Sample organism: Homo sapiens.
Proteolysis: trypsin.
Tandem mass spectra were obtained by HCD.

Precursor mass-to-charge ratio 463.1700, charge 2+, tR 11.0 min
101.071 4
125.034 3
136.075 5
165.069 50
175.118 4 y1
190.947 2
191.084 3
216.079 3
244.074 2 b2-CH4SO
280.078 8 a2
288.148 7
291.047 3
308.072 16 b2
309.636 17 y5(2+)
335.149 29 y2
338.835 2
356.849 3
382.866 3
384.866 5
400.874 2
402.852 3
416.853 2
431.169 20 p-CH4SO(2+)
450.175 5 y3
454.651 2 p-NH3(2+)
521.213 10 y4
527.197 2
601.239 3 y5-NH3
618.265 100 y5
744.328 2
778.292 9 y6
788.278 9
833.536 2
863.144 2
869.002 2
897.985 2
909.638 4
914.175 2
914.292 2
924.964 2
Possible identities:
#1 M[+15.9949]C[+57.0215]PADC[+57.0215]R	0.99
Source protein: Tenascin-X (TNXB, P22105)
Species: Homo sapiens
Measured neutral mass: 924.325 Da